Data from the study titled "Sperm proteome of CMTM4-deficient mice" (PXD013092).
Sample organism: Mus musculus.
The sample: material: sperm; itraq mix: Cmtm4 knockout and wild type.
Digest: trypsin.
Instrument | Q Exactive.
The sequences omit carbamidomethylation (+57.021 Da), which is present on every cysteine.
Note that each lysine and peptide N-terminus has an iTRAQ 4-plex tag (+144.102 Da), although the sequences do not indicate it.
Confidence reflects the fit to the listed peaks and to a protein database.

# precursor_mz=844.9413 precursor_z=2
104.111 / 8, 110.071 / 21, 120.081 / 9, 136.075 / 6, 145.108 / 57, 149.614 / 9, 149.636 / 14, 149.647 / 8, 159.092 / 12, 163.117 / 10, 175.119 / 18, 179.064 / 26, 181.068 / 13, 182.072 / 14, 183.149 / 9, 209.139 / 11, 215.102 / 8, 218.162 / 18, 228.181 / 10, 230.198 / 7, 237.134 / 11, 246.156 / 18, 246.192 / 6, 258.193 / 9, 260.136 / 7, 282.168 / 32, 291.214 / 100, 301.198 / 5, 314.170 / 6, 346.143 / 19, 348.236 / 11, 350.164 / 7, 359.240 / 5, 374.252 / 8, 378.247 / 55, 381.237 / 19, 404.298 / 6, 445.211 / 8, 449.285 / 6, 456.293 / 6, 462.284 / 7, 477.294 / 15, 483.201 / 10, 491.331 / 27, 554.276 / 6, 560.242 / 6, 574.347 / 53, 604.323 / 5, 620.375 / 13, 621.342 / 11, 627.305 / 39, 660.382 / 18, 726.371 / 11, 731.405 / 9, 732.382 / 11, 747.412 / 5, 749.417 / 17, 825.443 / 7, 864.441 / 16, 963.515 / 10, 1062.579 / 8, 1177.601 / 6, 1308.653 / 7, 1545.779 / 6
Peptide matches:
  HVMDVVDEELSK - 0.99
Elemental formula: C67[13C]6H121N17[15N]2O24S; Calculated mass: 1687.8695 Da; Precursor error: -0.8 ppm; Explained intensity: 53%; Bonds covered: 11 of 11; Source protein: Lon protease homolog, mitochondrial (Lonp1, Q8CGK3); Location: 422-433; Residues whose order the peaks leave open: none
Interpreted peaks:
| m/z | ion |
|---|---|
| 291.214 | y1 |
| 145.108 | cleaved tag |
| 378.247 | y2 |
| 627.305 | b4 |
| 282.168 | b1 |
| 491.331 | y3 |
| 110.071 | immonium H |
| 346.143 | internal VMD |
| 381.237 | b2 |
| 749.417 | y5 |
| 864.441 | y6 |
| 620.375 | y4 |
| 726.371 | b5 |
| 732.382 | y5-NH3 |
| 963.515 | y7 |
| 731.405 | y5-H2O |
| 445.211 | internal VMDV |
| 1062.579 | y8 |
| 215.102 | internal DV |
| 1308.653 | y10 |
| 825.443 | b6 |
| 1177.601 | y9 |
| 314.170 | internal DVV |